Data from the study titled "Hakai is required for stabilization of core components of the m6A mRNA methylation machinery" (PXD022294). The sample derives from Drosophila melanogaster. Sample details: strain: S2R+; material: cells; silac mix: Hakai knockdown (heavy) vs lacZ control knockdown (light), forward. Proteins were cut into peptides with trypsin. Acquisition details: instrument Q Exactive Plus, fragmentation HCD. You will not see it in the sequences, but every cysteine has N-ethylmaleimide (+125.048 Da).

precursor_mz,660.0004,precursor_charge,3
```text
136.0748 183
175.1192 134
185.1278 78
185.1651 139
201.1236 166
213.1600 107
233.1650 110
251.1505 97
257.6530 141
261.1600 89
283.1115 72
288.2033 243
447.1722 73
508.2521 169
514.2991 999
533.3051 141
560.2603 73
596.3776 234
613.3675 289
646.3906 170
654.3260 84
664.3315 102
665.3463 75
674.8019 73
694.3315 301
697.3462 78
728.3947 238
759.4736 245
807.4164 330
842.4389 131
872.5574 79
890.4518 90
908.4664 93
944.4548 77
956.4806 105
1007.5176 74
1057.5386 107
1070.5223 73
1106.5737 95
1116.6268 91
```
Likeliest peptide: HLQEWLTNNNDVPELR, 99%
PTMs: none
Elemental formula: C86H132N26O28
Calculated monoisotopic mass: 1976.9704 Da
Mass error: +4.5 ppm
Matched intensity: 59%
Bond coverage: 12 of 15
Fragment assignments: y_1 (175.1192), b_2 (251.1505), y_4²⁺ (257.6530), y_2 (288.2033), b_4 (508.2521), y_4 (514.2991), b_9-NH3²⁺ (560.2603), y_5 (613.3675), prec-NH3³⁺ (654.3260), b_11-NH3²⁺ (674.8019), b_5 (694.3315), y_6 (728.3947), b_6 (807.4164), y_7 (842.4389), b_7-H2O (890.4518), b_7 (908.4664), y_8 (956.4806), y_9 (1070.5223)